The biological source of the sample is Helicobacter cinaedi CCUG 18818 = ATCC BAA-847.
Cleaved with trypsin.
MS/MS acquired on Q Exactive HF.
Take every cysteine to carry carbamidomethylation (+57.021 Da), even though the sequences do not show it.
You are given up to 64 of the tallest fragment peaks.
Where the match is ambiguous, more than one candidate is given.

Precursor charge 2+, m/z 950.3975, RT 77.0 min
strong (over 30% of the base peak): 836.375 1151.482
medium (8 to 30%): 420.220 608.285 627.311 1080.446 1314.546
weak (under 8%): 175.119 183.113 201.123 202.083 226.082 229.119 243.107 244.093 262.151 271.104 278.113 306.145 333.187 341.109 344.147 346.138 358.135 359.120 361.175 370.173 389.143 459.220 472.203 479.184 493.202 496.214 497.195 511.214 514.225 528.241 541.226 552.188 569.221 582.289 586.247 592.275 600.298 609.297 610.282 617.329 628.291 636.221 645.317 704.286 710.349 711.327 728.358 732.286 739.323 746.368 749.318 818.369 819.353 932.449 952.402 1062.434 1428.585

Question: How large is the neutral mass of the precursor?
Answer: 1898.780 Da, where the mass equals 2 times (m/z − 1.00728).

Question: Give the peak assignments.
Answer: 175.119 = y1 +R; 262.151 = y2 +S; 333.187 = y3 +A; 420.220 = y4 +S; 608.285 = y6 +GM; 739.323 = y7 +M; 836.375 = y8 +P; 1080.446 = y10 +ED; 1151.482 = y11 +A; 1314.546 = y12 +Y; 1428.585 = y13 +N; 229.119 = b2 +LD; 344.147 = b3 +D; 472.203 = b4 +Q; 586.247 = b5 +N; 818.369 = y8-H2O; 819.353 = y8-NH3; 1062.434 = y10-H2O; 569.221 = b5-NH3; 732.286 = b6-NH3; 201.123 = a2; 243.107 = int. QN; 244.093 = int. DQ; 278.113 = int. NY; 358.135 = int. DQN; 359.120 = int. DDQ

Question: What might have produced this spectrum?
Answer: LDDQNYAEDPMGMSASR
Posterior probability: 0.99
Other candidates: none

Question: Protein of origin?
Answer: Cell division protein FtsA (ftsA, A0ABN0B8A8), residues 137 to 153.

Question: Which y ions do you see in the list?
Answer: y1, y2, y3, y4, y6, y7, y8, y10, y11, y12 and y13.